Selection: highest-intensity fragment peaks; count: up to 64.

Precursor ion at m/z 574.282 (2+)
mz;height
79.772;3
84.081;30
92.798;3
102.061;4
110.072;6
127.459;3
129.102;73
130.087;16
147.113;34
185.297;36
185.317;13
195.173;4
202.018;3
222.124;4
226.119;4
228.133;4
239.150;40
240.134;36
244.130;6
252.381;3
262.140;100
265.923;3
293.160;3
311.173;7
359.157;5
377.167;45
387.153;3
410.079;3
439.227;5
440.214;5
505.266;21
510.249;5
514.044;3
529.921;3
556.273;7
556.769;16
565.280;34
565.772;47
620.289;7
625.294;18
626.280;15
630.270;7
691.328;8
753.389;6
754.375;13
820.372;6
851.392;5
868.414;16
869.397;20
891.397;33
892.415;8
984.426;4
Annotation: 84.081 (imm. K-NH3); 129.102 (y1-H2O); 130.087 (y1-NH3); 147.113 (y1); 239.150 (b2-H2O); 240.134 (b2-NH3); 244.130 (y2-H2O); 262.140 (y2); 311.173 (b3-NH3); 359.157 (y3-H2O); 377.167 (y3); 387.153 (internal AEAD); 439.227 (b4-H2O); 440.214 (b4-NH3); 505.266 (y4); 510.249 (y9++); 565.280 (precursor-H2O++); 565.772 (precursor-NH3++); 620.289 (y5); 625.294 (b6-H2O); 626.280 (b6-NH3); 691.328 (y6); 753.389 (b7-H2O); 754.375 (b7-NH3); 820.372 (y7); 868.414 (b8-H2O); 869.397 (b8-NH3); 891.397 (y8); 984.426 (b9-NH3)
Call: QKAEADKN[+0.9840]DK
Est. probability: 0.99
Next best: none found
Elemental formula: C46H78N14O20; Share of listed intensity explained: 81%; Residues whose order the peaks leave open: none

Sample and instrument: Species sampled: Homo sapiens. Sample details: material: high-grade serous ovarian tumour tissue; clinical group: high-grade serous ovarian cancer. Digestion: trypsin. Fragmentation mode: HCD.